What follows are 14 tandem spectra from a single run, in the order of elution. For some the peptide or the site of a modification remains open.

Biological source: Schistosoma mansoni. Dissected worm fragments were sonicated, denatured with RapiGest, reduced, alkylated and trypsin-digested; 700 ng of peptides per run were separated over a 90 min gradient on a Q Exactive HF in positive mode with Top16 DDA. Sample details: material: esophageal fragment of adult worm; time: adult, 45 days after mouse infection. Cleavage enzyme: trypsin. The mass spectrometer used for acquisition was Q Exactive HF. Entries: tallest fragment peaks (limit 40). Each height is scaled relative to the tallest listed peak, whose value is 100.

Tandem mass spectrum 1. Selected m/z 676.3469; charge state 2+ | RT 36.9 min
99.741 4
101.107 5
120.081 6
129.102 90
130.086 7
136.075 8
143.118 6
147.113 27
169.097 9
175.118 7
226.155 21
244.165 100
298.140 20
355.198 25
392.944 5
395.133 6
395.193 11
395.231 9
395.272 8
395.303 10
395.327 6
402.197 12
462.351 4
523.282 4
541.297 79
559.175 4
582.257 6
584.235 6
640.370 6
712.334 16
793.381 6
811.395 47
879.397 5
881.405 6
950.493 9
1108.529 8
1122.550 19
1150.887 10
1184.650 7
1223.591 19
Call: KTGDFYVPAEPK
Reliability: near certain, 99%
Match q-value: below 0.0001
Precursor neutral mass: 1350.679 Da
Peaks accounted for: {"y2": 244.17, "y1-H2O": 129.10, "y5": 541.30, "b7": 811.40, "y1": 147.11, "y3-H2O": 355.20, "y2-H2O": 226.16, "internal PAE": 298.14, "y10": 1122.55, "y11": 1223.59, "b6": 712.33, "b4": 402.20, "internal PAEP": 395.19, "internal PA": 169.10, "y8": 950.49, "Imm-Y": 136.08, "b10": 1108.53, "y1-NH3": 130.09, "Imm-F": 120.08, "y6": 640.37, "b7-H2O": 793.38, "a1": 101.11, "y5-H2O": 523.28}

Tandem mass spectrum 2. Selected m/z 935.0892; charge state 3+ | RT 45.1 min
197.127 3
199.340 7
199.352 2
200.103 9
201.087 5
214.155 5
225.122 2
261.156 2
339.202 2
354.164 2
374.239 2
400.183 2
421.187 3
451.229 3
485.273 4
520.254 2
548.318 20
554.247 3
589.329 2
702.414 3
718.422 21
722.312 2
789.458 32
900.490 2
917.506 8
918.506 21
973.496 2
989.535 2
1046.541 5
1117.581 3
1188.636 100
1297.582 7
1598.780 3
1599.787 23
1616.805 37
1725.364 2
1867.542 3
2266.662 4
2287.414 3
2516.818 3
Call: IDPSVTM[+15.9949]M[+15.9949]QVEDKPDVTYSDVGGC[+57.0215]K
Reliability: toss-up, 60%
Lower-ranked matches: none of these [toss-up, 40%]
Precursor neutral mass: 2802.246 Da
Peaks accounted for: {"y12": 1297.58, "y4": 421.19, "y5": 520.25, "y7": 722.31}

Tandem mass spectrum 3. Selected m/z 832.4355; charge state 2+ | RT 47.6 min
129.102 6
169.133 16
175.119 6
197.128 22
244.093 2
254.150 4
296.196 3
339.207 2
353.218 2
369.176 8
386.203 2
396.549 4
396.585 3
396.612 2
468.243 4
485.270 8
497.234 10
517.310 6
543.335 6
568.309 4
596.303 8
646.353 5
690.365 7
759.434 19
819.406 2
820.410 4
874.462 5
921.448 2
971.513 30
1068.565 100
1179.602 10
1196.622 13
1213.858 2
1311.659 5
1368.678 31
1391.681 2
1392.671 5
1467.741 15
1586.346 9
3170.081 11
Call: VPVGDQPPDIETQIR
Reliability: near certain, 99%
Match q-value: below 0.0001
Precursor neutral mass: 1662.856 Da
Peaks accounted for: {"y9": 1068.57, "y12": 1368.68, "y8": 971.51, "b2": 197.13, "y6": 759.43, "a2": 169.13, "y13": 1467.74, "y10": 1196.62, "y10-NH3": 1179.60, "internal PVGDQ": 497.23, "internal PVGD": 369.18, "b6": 596.30, "y4": 517.31, "y1": 175.12, "y11": 1311.66, "y7": 874.46, "y5": 646.35, "a6": 568.31, "b5": 468.24, "internal PVG": 254.15, "b3": 296.20, "b4": 353.22, "internal DQ": 244.09}

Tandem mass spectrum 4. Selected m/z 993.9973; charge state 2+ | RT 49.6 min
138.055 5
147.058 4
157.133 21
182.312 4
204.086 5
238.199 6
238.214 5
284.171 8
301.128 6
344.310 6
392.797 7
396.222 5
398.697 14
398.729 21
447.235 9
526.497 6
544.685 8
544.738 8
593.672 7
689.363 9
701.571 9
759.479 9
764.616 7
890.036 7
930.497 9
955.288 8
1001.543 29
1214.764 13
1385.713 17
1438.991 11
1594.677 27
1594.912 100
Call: AIGSGSEGAQQALQEIYHK
Reliability: very likely, 90%
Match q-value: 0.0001
Precursor neutral mass: 1985.980 Da
Peaks accounted for: {"y8": 1001.54, "a2": 157.13, "y12": 1385.71, "y3": 447.24, "y7": 930.50, "y5": 689.36, "y2": 284.17}

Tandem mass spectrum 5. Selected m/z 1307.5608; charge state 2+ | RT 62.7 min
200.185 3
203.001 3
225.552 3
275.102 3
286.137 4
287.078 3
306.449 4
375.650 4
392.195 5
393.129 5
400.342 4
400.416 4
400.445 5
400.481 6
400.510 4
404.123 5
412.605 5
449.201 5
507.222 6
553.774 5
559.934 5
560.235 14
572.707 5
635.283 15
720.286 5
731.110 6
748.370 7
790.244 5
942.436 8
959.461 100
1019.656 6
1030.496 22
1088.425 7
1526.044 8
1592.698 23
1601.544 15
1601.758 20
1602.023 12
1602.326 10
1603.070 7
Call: EYGLDAC[+57.0215]NVGDEGGFAPNIQDNMK
Reliability: very likely, 90%
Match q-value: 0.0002
Precursor neutral mass: 2613.107 Da
Peaks accounted for: {"y8": 959.46, "y15": 1592.70, "y9": 1030.50, "y5": 635.28, "b5-H2O": 560.24, "y8-NH3": 942.44, "y6": 748.37, "y4": 507.22, "y3": 392.20, "internal YGLD": 449.20, "internal GLD": 286.14, "b2-H2O": 275.10}

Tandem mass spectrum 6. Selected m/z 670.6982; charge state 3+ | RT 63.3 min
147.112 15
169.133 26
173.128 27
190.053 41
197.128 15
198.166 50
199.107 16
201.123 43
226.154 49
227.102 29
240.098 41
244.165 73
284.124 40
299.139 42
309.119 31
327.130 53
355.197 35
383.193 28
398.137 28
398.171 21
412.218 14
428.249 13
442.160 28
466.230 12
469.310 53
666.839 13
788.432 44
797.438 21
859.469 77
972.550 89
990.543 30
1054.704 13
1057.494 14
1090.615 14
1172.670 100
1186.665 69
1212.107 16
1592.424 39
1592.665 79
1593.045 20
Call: YYDLLGVPVTATEAEIKK
Reliability: very likely, 90%
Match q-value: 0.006
Precursor neutral mass: 2009.073 Da
Peaks accounted for: {"y11": 1186.67, "b2": 327.13, "a2": 299.14, "b2-H2O": 309.12, "y9": 990.54, "b3": 442.16, "y1": 147.11}
Further peaks fit a co-eluting peptide: EQSLPEGVSIIASTMPKPK, 3+, precursor 671.36. Ions: y2 244.17, y4 469.31, y7 788.43, y8 859.47, y9 972.55, y11 1172.67

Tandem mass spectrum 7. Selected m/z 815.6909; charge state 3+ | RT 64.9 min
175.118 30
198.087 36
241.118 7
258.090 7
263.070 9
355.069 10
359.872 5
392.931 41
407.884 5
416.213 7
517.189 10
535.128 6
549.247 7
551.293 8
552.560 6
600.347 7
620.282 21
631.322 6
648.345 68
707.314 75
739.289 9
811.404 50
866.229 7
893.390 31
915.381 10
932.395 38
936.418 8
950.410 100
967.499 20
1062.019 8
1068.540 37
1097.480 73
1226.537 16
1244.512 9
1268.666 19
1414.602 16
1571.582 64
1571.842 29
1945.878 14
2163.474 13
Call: LTNSPC[+57.0215]C[+57.0215]VVTSEFGWSANMER
Reliability: near certain, 99%
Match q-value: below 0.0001
Precursor neutral mass: 2444.051 Da
Peaks accounted for: {"y8": 950.41, "y6": 707.31, "y9": 1097.48, "b8": 932.40, "y7": 893.39, "y1": 175.12, "y5": 620.28, "y12": 1414.60, "internal PC[+57.0215]C[+57.0215]V": 517.19, "b4": 416.21, "internal PC[+57.0215]": 258.09, "y4": 549.25}

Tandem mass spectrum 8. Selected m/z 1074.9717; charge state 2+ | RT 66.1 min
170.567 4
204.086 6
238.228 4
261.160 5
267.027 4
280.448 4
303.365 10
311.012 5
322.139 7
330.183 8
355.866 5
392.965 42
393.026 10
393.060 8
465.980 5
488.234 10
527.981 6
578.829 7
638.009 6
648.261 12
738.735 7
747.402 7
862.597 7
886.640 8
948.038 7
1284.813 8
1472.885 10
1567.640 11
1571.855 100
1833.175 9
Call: FLSAYYIGDLDQDC[+57.0215]PEDK
Reliability: toss-up, 60%
Lower-ranked matches: none of these [toss-up, 40%]
Precursor neutral mass: 2147.929 Da
Peaks accounted for: {"y5": 648.26, "y13": 1567.64, "y4": 488.23, "b3-H2O": 330.18, "b2": 261.16}

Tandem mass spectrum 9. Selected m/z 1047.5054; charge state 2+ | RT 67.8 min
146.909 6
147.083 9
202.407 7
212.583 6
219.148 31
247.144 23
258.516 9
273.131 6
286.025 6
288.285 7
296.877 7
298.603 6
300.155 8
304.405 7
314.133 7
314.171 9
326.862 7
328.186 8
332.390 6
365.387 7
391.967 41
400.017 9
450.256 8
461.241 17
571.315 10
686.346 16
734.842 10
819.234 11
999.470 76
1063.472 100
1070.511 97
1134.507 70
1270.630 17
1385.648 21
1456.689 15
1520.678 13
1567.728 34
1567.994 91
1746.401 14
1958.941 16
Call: FVVDLADTVAPTDIEEGM[+15.9949]R
Reliability: very likely, 90%
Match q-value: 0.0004
Precursor neutral mass: 2092.996 Da
Peaks accounted for: {"y9": 1063.47, "y10-CH4SO": 1070.51, "y9-CH4SO": 999.47, "y10": 1134.51, "a2": 219.15, "b2": 247.14, "y13-CH4SO": 1385.65, "y12-CH4SO": 1270.63, "b4": 461.24, "y6-CH4SO": 686.35, "y14-CH4SO": 1456.69, "y14": 1520.68, "internal VVD": 314.17, "internal DLA": 300.16, "internal VDL": 328.19, "internal PTD": 314.13}

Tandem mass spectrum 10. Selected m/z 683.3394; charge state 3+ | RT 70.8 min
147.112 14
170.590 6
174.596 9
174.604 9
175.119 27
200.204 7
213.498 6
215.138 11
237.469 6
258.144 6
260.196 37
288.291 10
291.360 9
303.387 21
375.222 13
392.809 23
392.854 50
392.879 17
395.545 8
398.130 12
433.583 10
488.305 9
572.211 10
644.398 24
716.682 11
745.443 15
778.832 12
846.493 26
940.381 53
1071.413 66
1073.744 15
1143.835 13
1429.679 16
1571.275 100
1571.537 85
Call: EGNDLYHEMITTGVIDLK
Reliability: very likely, 90%
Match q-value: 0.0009
Precursor neutral mass: 2046.996 Da
Peaks accounted for: {"b9-H2O": 1071.41, "b8-H2O": 940.38, "y2": 260.20, "y8": 846.49, "y6": 644.40, "y7": 745.44, "y1": 147.11, "y3": 375.22, "b4-H2O": 398.13, "y4": 488.31, "internal TGV": 258.14}

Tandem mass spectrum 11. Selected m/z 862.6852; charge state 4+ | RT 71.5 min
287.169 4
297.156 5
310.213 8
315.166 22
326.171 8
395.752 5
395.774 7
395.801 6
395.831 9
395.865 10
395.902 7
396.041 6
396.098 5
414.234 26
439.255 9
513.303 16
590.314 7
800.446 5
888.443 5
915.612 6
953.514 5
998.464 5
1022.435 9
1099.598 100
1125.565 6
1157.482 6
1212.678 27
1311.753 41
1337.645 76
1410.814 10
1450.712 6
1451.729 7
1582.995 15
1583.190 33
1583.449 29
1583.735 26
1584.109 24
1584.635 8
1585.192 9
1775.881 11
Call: YASIC[+57.0215]QQNGLVPIVEPEVLPDGDHDLLTAQR
Reliability: toss-up, 60%
Lower-ranked matches: none of these [toss-up, 40%]
Precursor neutral mass: 3446.712 Da
Peaks accounted for: {"y12": 1337.65, "y16": 1775.88, "b9": 1022.44, "y13": 1450.71, "y10": 1125.57, "y8": 953.51, "y16(2+)": 888.44}

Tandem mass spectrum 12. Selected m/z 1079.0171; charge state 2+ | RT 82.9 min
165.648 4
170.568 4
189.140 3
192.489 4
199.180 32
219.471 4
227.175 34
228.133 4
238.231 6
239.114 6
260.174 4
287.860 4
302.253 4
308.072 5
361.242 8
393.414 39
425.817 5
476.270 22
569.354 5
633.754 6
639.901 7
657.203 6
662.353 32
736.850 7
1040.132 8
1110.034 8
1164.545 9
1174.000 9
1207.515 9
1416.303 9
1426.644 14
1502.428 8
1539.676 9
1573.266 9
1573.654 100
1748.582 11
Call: LLLGGYDDFNC[+57.0215]NIWDTLK
Reliability: toss-up, 60%
Lower-ranked matches: none of these [toss-up, 40%]
Precursor neutral mass: 2156.020 Da
Peaks accounted for: {"b2": 227.18, "y5": 662.35, "a2": 199.18, "y4": 476.27, "y3": 361.24, "internal LGG": 228.13}

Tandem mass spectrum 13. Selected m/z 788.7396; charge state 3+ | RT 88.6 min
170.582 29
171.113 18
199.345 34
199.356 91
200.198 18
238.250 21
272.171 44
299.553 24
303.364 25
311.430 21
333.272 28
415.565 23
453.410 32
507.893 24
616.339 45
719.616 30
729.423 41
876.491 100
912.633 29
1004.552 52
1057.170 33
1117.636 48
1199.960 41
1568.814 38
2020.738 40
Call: VAMQDATAQM[+15.9949]ALLQFISSGLPR
Reliability: toss-up, 55%
Lower-ranked matches: VAM[+15.9949]QDATAQMALLQFISSGLPR [long shot, 35%]
Precursor neutral mass: 2363.197 Da
Peaks accounted for, taking the likeliest candidate: {"y8": 876.49, "y9": 1004.55, "y10": 1117.64, "y6": 616.34, "y2": 272.17, "y7": 729.42, "b2": 171.11}

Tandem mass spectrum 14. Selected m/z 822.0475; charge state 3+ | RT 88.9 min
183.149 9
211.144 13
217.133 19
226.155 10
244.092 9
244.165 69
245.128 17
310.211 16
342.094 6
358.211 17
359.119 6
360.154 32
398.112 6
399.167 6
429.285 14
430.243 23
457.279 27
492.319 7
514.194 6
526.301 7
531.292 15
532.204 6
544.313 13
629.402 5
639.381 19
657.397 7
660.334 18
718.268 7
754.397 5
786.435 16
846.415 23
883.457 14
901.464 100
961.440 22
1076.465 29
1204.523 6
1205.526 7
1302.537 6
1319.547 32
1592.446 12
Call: FPIVSIEDPFDQDDWETWPK
Reliability: near certain, 99%
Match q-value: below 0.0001
Precursor neutral mass: 2463.121 Da
Peaks accounted for: {"b8": 901.46, "y2": 244.17, "internal DPF": 360.15, "y10": 1319.55, "y8": 1076.47, "b4": 457.28, "y3": 430.24, "y6": 846.42, "y7": 961.44, "a2": 217.13, "b6-H2O": 639.38, "y5": 660.33, "b3": 358.21, "b2": 245.13, "b7": 786.44, "internal PIV": 310.21, "y4": 531.29, "b8-H2O": 883.46, "a4": 429.29, "b5": 544.31, "internal PI": 211.14, "y2-H2O": 226.16, "internal PI-CO": 183.15, "internal DQ": 244.09, "internal PFDQDD": 718.27, "b5-H2O": 526.30, "y9 iso1": 1205.53, "b6": 657.40, "internal DQD": 359.12, "y9": 1204.52, "internal DWET": 532.20, "a6": 629.40}